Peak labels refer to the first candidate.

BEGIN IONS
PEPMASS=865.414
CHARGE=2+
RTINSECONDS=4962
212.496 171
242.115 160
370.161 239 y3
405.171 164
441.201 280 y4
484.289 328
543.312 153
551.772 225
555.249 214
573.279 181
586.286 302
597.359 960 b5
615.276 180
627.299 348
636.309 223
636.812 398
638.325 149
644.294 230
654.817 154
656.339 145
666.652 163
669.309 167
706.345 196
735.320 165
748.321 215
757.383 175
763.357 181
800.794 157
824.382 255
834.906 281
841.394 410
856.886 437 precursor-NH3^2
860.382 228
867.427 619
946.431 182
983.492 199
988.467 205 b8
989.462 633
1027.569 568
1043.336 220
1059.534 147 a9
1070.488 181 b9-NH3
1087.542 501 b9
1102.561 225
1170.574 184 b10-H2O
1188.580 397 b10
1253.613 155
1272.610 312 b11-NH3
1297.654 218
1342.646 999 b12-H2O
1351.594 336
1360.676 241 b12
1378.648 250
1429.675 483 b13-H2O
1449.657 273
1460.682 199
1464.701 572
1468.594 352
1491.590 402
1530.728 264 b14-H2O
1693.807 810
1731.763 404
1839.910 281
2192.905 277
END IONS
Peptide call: IIEQIEDM[+15.9949]VTTASTY
Conf.: 0.80
Close rivals: other (confidence 0.20)

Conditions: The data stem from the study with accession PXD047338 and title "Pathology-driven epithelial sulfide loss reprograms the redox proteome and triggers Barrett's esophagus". Sample origin: Homo sapiens. Experimental condition: material: esophageal biopsy. The protein sample was treated with trypsin for digestion. Instrument | timsTOF Pro 2.